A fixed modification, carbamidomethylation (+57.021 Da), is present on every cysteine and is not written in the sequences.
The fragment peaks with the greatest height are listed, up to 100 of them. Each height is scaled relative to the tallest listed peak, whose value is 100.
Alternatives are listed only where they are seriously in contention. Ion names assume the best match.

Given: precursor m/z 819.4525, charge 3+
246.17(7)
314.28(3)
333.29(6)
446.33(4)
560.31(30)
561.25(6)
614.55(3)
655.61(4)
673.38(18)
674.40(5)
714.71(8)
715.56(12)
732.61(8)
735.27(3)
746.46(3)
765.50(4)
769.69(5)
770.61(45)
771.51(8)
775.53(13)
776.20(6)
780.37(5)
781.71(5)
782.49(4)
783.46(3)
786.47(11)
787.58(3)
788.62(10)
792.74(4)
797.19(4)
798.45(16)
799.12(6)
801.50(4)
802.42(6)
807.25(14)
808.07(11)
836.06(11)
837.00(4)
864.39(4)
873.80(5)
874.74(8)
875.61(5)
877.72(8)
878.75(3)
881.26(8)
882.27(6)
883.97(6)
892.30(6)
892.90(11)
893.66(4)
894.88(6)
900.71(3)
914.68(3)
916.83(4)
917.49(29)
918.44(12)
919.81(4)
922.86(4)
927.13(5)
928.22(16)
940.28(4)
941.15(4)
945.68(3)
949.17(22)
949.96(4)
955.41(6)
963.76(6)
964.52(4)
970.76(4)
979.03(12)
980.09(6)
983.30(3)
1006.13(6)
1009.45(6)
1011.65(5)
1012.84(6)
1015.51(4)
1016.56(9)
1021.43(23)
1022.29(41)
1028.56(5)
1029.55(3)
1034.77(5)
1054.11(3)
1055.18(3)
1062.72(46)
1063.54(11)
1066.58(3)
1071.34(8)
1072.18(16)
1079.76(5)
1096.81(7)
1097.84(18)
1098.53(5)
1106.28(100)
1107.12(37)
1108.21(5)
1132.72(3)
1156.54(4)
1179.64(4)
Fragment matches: 246.17 (y2); 333.29 (y3); 446.33 (y4); 560.31 (y5); 673.38 (y6); 786.47 (y7); 917.49 (y8); 1016.56 (y9); 788.62 (y14 2+); 881.26 (b9); 1009.45 (b10); 1066.58 (b11); 1179.64 (b12); 770.61 (b15 2+); 836.06 (b16 2+); 892.90 (b17 2+); 949.17 (b18 2+); 1062.72 (b20 2+); 1106.28 (b21 2+); 715.56 (y13-H2O 2+); 561.25 (y5 M+1); 674.40 (y6 M+1); 787.58 (y7 M+1); 882.27 (b9 M+1); 918.44 (y8 M+1)
Possible peptides:
  ANIAQNGLVQGLFNVMLLNISAR (prob. 99%)
Mods: none | Calculated monoisotopic mass: 2455.3369 Da | Error: -0.5 ppm | Explained intensity: 44% | Bonds covered: 12 of 22 | Observed mass: 2455.336 Da

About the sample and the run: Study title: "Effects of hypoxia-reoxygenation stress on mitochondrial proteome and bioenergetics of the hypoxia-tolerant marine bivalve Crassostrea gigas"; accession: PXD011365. Source organism: Magallana gigas. Sample details: material: gill mitochondria; extract: phosphoprotein-enriched mitochondrial proteins. Digest: trypsin. MS2 resolution: low (0.5 m/z tolerance).